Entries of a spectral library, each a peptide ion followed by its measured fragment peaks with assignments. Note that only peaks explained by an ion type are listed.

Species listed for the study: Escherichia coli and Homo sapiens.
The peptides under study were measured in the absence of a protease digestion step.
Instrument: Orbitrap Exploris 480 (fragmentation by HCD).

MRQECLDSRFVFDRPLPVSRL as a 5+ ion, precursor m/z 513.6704
mz:120.081, height:35.2, annotation:Imm-F
mz:132.102, height:29.1, annotation:y1
mz:169.134, height:23.0, annotation:int PV-CO
mz:197.128, height:11.1, annotation:int PV
mz:271.123, height:9.6, annotation:b2-NH3
mz:273.127, height:7.9, annotation:b4++
mz:288.150, height:10.2, annotation:b2
mz:324.634, height:8.1, annotation:b5++
mz:375.235, height:12.9, annotation:y3
mz:416.208, height:13.6, annotation:b3
mz:469.303, height:12.9, annotation:y8++
mz:474.303, height:8.1, annotation:y4
mz:545.248, height:17.0, annotation:b4
mz:563.658, height:71.2, annotation:y14+++
mz:571.357, height:14.1, annotation:y5
mz:600.351, height:14.1, annotation:y10++
mz:602.000, height:100.0, annotation:y15+++
mz:639.695, height:42.7, annotation:y16+++
mz:648.254, height:22.7, annotation:b5
mz:665.329, height:12.7, annotation:b16+++
mz:674.031, height:33.5, annotation:y17+++
mz:781.497, height:12.3, annotation:y7
Confidence: confident, 99%

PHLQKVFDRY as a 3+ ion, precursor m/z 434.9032
mz:110.071, height:48.2, annotation:Imm-H
mz:120.081, height:40.9, annotation:Imm-F
mz:136.076, height:34.3, annotation:Imm-Y
mz:207.125, height:11.6, annotation:a2
mz:235.119, height:58.4, annotation:b2
mz:338.178, height:15.2, annotation:y2
mz:348.202, height:7.2, annotation:b3
mz:453.206, height:16.4, annotation:y3
mz:469.748, height:7.6, annotation:y7-NH3++
mz:476.263, height:13.3, annotation:b4
mz:534.797, height:9.1, annotation:y8++
mz:594.326, height:8.3, annotation:y9-H2O++
mz:600.278, height:100.0, annotation:y4
mz:603.325, height:29.3, annotation:y9++
mz:699.346, height:38.5, annotation:y5
mz:827.439, height:20.9, annotation:y6
mz:955.500, height:15.9, annotation:y7
Confidence: confident, 99%

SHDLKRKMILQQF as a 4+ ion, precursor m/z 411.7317
mz:110.071, height:18.2, annotation:Imm-H
mz:120.081, height:100.0, annotation:Imm-F
mz:166.086, height:37.6, annotation:y1
mz:197.104, height:5.8, annotation:a2
mz:225.098, height:27.2, annotation:b2
mz:277.118, height:15.0, annotation:y2-NH3
mz:340.125, height:20.5, annotation:b3
mz:408.242, height:32.5, annotation:b10+++
mz:450.926, height:18.5, annotation:b11+++
mz:451.260, height:19.8, annotation:b11+++ isotope
mz:555.317, height:18.2, annotation:b9++
mz:611.855, height:14.9, annotation:b10++
mz:667.369, height:4.9, annotation:b11-NH3++
mz:675.891, height:9.3, annotation:b11++
mz:676.387, height:11.8, annotation:b11++ isotope
Confidence: confident, 99%